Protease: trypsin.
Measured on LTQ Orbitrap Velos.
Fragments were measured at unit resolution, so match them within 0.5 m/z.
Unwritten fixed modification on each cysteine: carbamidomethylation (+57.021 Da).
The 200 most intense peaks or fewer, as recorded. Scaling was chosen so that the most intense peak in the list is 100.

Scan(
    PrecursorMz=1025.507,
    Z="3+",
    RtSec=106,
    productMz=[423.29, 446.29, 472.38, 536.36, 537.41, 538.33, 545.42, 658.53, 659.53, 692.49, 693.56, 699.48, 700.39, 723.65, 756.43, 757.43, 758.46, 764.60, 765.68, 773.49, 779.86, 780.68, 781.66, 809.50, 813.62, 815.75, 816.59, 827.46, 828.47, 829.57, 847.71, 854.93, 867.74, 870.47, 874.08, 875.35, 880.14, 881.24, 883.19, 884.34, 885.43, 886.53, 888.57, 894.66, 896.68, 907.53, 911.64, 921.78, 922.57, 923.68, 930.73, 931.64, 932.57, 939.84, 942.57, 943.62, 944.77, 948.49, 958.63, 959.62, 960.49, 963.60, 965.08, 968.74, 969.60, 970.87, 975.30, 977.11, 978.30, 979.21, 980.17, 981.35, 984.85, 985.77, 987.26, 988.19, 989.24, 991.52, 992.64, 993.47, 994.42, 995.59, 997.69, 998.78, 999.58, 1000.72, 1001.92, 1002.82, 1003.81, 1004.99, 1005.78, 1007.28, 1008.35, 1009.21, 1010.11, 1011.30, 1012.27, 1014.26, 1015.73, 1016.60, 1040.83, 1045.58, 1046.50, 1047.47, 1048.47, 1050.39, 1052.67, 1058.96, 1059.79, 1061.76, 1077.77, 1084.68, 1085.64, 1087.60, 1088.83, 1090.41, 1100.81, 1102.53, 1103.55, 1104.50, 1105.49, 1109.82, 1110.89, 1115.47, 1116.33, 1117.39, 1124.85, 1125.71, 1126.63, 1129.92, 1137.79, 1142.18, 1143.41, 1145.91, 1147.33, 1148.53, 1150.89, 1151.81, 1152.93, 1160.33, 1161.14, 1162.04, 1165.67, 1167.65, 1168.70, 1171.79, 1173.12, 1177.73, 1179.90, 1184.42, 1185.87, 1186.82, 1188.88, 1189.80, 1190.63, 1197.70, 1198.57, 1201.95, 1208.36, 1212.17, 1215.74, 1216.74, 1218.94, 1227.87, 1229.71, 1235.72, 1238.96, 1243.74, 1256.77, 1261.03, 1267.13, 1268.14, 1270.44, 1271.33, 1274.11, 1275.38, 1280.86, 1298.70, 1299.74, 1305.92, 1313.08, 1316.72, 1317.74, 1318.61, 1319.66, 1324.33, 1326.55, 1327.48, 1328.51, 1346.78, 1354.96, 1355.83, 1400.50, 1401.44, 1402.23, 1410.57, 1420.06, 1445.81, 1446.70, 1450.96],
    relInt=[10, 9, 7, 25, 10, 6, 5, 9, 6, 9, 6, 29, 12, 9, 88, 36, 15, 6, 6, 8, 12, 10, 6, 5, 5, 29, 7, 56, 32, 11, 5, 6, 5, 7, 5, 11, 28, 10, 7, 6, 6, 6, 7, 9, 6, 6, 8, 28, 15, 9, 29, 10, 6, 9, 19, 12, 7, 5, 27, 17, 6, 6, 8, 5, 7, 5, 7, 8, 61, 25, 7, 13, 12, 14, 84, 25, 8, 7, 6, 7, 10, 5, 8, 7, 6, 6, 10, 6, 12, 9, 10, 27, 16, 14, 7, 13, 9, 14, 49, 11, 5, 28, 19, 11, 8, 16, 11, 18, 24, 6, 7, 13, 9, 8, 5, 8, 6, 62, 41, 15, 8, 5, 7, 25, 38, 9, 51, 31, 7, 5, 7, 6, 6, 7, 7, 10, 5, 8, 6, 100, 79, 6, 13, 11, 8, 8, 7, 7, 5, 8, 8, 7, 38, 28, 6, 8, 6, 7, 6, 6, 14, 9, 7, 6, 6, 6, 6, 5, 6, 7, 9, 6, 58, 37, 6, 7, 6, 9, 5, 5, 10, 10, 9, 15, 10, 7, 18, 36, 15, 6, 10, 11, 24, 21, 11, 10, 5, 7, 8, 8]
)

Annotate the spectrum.
423.29 is y3 | 536.36 is y4 | 699.48 is y5 | 756.43 is y6 | 827.46 is y7 | 958.63 is y8 | 1045.58 is y9 | 1102.53 is y10 | 1215.74 is y11 | 1316.72 is y12 | 1354.96 is y27^2 | 779.86 is b16^2 | 880.14 is b18^2 | 930.73 is b19^2 | 987.26 is b20^2 | 1015.73 is b21^2 | 1124.85 is b23^2 | 1160.33 is b24^2 | 1188.88 is b25^2 | 1270.44 is b26^2 | 1400.50 is b28^2 | 1298.70 is y12-H2O | 446.29 is b4-H2O | 978.30 is b20-H2O^2 | 723.65 is b15^2 or y13^2 | 815.75 is y15^2 or b17^2 | 537.41 is y4 M+1 | 700.39 is y5 M+1 | 757.43 is y6 M+1 | 828.47 is y7 M+1 | 959.62 is y8 M+1 | 1046.50 is y9 M+1 | 1103.55 is y10 M+1 | 1317.74 is y12 M+1

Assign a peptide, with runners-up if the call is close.
THQPFGLLHGGASAALAETLGSMAGYLM(ox)TR (confidence 99%)

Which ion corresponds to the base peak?
The ion observed at m/z 1160.33 is b24^2. It represents the first 24 residues (THQPFGLLHGGASAALAETLGSMA), charge 2+.